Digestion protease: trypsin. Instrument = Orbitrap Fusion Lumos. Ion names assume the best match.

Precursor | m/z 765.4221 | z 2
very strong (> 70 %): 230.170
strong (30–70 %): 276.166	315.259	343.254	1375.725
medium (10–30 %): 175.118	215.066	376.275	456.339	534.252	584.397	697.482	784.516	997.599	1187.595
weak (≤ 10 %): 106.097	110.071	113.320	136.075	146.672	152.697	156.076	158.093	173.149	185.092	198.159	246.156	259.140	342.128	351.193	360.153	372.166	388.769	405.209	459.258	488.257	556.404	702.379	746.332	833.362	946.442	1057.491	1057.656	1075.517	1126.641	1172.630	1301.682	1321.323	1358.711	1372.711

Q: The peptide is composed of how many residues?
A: A total of 11 residues.

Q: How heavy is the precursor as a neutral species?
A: In daltons, 1528.830, from (m/z − 1.00728) × 2.

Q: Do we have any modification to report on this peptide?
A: Yes, the peptide has a TMT 6/10/11-plex tag on the N-terminus.

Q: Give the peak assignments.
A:
175.118 → y1 +R
276.166 → y2 +T
405.209 → y3 +E
534.252 → y4 +E
746.332 → y6 +PD
833.362 → y7 +S
946.442 → y8 +L
1187.595 → y10 +IQ
343.254 → b1 +[TMT6plex]-I
456.339 → b2 +I
584.397 → b3 +Q
697.482 → b4 +L
784.516 → b5 +S
158.093 → y1-NH3
259.140 → y2-NH3
315.259 → a1
556.404 → a3
185.092 → int. SP
342.128 → int. PDE
230.170 → cleaved tag

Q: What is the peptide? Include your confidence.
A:
  [TMT6plex]-IIQLSPDEETR: 0.99

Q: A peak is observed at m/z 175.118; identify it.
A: m/z 175.118 is y1: the last residue (R), charge 1+.